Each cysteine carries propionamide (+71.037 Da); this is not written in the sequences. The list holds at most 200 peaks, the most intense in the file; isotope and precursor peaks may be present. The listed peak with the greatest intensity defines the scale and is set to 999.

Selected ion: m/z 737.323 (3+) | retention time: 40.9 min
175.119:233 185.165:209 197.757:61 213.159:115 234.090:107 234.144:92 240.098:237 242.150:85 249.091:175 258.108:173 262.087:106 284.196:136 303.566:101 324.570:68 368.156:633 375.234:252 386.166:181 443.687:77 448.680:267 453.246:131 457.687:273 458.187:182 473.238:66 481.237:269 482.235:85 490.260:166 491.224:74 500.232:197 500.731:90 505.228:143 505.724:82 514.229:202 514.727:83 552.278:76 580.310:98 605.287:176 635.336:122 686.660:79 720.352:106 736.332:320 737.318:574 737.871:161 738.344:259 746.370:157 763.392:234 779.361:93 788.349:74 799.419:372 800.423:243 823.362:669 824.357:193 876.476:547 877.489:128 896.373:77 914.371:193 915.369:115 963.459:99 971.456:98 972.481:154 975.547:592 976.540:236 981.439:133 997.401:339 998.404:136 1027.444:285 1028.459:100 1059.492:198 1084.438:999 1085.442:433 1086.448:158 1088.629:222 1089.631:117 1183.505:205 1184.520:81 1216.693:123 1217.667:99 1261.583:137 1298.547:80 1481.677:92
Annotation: y1 (175.119), y3 (375.234), y4 (490.260), y5 (605.287), y7 (823.362), y8 (997.401), y9 (1084.438), y10 (1183.505), y13 (1481.677), y17^2 (981.439), b2 (249.091), b8 (914.371), b8^2 (457.687), b9 (1027.444), b9^2 (514.229), y4-17 (473.238), b8-18^2 (448.680), b9-18^2 (505.228), p^3 (737.318), int LV-28 (185.165), int LV (213.159), int SC-28 (234.090), int QL (242.150), int SC (262.087), b8^2 isotope (458.187), b9^2 isotope (514.727), b8 isotope (915.369), y8 isotope (998.404), y9 isotope (1085.442), y9 2nd isotope (1086.448)
Shortlist: {"M[Oxidation]TVDEHGQLVSCSMDDTVR": 0.99}
Modifications: oxidation on M1; Chemical formula: C87H144N26O35S3; Calculated monoisotopic mass: 2208.9450 Da; Share of listed intensity explained: 46%; Bonds covered: 11 of 18; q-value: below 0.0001; From protein: WD repeat-containing protein 1 (WDR1, Q2KJH4)
Probably co-isolated: EQQIVIQSSGGLSK, 2+, precursor 737.40. Ions: y2 (234.144), b2 (258.108), b3 (386.166), y7 (635.336), y8 (763.392), y9 (876.476), y10 (975.547), y11 (1088.629), y12 (1216.693)

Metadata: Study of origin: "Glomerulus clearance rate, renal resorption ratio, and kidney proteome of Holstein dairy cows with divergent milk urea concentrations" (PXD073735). The biological source of the sample is Bos taurus. Recorded for this sample: strain: German Holstein; material: kidney cortex and medulla; medium: total mixed ration, 15% crude protein. The proteins were cleaved with trypsin. These spectra were measured on Q Exactive HF.